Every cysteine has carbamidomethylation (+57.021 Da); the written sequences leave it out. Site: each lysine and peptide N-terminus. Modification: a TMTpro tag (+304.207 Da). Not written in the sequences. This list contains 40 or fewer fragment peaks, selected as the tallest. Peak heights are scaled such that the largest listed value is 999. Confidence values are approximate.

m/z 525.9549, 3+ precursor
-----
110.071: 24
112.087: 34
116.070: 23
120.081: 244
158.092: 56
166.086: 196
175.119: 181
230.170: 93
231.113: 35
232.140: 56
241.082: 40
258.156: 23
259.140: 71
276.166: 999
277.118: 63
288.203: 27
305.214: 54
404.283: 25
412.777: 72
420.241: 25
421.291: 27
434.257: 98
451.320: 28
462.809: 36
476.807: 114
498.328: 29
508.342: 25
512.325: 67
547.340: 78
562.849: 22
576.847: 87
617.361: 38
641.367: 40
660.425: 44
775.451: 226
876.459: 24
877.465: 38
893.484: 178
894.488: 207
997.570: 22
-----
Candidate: SKQAEEEF
Conf.: secure
Molecular formula: C57[13C]14H112N12[15N]4O23
Calculated mass: 1574.8437 Da
Precursor mass error: -0.5 ppm
Explained intensity: 25%
Bond coverage: 6 of 7
Source protein: Threonine--tRNA ligase 1, cytoplasmic (TARS1, P26639)
Protein positions: 716-723
Species: Homo sapiens
Observed mass: 1574.843 Da
Assignments:
120.081	imm(F)
166.086	y1
277.118	y2-H2O
305.214	intact tag
412.777	b2 2+
476.807	b3 2+
512.325	b4 2+
576.847	b5 2+
641.367	b6 2+

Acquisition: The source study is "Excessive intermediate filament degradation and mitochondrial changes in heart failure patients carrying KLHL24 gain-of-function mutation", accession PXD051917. The origin of the sample is Homo sapiens. The proteins had been digested by trypsin. The mass spectrometer used was Orbitrap Exploris 480, with HCD as the fragmentation method.